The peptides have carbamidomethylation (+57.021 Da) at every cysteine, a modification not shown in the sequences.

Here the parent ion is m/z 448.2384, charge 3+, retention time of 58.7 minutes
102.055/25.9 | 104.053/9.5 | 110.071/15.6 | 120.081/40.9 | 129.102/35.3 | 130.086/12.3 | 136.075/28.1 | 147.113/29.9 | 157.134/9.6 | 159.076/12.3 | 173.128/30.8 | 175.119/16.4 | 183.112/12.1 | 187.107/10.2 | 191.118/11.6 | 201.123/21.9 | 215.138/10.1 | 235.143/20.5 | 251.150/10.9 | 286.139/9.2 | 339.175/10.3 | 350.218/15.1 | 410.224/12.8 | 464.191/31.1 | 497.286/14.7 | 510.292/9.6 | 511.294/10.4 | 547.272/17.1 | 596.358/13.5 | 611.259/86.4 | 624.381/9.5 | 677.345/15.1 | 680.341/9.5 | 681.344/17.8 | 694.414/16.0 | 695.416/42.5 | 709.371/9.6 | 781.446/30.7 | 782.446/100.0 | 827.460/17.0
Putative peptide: LHVFVAEVN(deam)GEK
Probability correct: 0.95
Modifications: deamidation on N9
Chemical formula: C61H95N15O19
Calculated monoisotopic mass: 1341.6929 Da
Error: +0.4 ppm
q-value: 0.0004
Source protein: Na(+)-translocating NADH-quinone reductase subunit C (nqrC, A0A415AQY6)
Species: Bacteroides intestinalis
Precursor neutral mass: 1341.693 Da
Order not fixed by the main ion series: L1-H2, A6-E7, V8-E11
Fragment assignments:
- 102.055: Imm-E
- 110.071: Imm-H
- 120.081: Imm-F
- 129.102: y1-18
- 130.086: y1-17
- 147.113: y1
- 251.150: b2
- 350.218: b3
- 497.286: b4
- 547.272: y5
- 596.358: b5

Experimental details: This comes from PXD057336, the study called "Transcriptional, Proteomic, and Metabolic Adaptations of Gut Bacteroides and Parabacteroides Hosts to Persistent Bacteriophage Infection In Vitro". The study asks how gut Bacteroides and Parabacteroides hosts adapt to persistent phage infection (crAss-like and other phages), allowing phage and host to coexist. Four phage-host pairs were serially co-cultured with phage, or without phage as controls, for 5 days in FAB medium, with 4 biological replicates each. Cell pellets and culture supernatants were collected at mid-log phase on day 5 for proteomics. The peptides come from proteins digested with trypsin. Spectra were acquired by HCD fragmentation; the instrument was Orbitrap Exploris 480.